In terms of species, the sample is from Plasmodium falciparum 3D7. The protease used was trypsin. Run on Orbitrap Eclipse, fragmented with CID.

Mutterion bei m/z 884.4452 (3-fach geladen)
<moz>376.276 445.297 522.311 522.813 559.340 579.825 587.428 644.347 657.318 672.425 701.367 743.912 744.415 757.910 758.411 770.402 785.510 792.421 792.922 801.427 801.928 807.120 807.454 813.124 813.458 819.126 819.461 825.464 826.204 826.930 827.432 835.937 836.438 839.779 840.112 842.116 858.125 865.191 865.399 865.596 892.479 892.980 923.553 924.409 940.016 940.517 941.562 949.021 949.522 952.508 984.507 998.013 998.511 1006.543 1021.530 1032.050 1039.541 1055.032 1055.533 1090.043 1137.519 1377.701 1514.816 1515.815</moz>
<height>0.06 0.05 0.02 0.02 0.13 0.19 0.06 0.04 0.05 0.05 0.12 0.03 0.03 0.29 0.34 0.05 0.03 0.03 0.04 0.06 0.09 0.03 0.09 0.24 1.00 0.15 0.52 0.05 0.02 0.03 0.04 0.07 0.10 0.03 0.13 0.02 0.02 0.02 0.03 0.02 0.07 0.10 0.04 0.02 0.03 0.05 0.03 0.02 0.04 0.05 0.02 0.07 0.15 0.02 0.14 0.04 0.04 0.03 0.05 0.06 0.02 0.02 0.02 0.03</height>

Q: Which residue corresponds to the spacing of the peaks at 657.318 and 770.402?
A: With a residue mass of 113.084, leucine or isoleucine (L/I) matches the gap of 113.084.

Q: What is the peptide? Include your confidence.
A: (tmt)-K(tmt)PETEDENISS(ph)LINS(ph)K(tmt) (high, 90%); alternatively (tmt)-K(tmt)PETEDENIS(ph)SLINS(ph)K(tmt) (very low, 5%)

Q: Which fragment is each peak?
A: 758.41 = b9²⁺ iso1, 757.91 = b9²⁺, 579.83 = b6²⁺, 998.51 = b13²⁺ iso1, 559.34 = y3-H3PO4, 701.37 = b8²⁺, 892.98 = b12-H3PO4²⁺ iso1, 836.44 = b11-H3PO4²⁺ iso1, 801.93 = b10²⁺ iso1, 998.01 = b13²⁺, 835.94 = b11-H3PO4²⁺, 892.48 = b12-H3PO4²⁺, 376.28 = y1, 801.43 = b10²⁺, 587.43 = b1, 952.51 = y6-H3PO4, 1055.53 = b14²⁺ iso1, 672.43 = y4-H3PO4, 657.32 = y3, 445.30 = y2-H3PO4, 770.40 = y4, 949.52 = b13-H3PO4²⁺ iso1, 644.35 = b7²⁺, 1039.54 = y7-H3PO4, 792.92 = b10-H2O²⁺ iso1, 1055.03 = b14²⁺, 785.51 = y5-H3PO4, 792.42 = b10-H2O²⁺, 1515.82 = b9 iso1, 949.02 = b13-H3PO4²⁺, 1514.82 = b9, 1137.52 = y7, 522.81 = b5²⁺ iso1, 522.31 = b5²⁺

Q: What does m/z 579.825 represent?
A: Assignment for m/z 579.825: b6²⁺, i.e. the first 6 residues (KPETED), charge 2+.

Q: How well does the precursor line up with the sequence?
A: Referenced to the computed m/z of 884.4444, the error is +1.0 ppm.